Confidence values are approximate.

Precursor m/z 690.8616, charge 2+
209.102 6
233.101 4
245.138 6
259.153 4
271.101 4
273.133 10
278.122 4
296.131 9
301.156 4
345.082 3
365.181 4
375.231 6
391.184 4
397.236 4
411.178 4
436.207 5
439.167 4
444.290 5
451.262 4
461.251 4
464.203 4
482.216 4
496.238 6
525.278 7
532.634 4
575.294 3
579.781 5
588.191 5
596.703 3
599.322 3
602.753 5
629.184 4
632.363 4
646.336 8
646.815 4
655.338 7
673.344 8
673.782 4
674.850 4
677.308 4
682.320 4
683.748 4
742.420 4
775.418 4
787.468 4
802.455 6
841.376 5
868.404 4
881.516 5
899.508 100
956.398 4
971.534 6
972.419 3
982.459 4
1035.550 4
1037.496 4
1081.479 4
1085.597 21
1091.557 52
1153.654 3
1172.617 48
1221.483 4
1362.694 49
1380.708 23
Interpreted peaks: y3 375.231 | y6 802.455 | y7 899.508 | y8 1085.597 | y9 1172.617 | y10 2+ 655.338 | b2 209.102 | b3 296.131 | b4 482.216 | y7-H2O 881.516 | y10-H2O 2+ 646.336 | b3-H2O 278.122 | b4-H2O 464.203 | prec 1380.708 | int. HSW 411.178 | int. PWQI 525.278
Plausible peptides:
1. AHSWPWQISLR [99%]
Monoisotopic mass: 1379.7099 Da
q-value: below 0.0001
Observed mass: 1379.709 Da
Order not shown by the fragments: W6-I8, S9-R11

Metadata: Cleavage enzyme: trypsin. The instrument used was timsTOF Pro.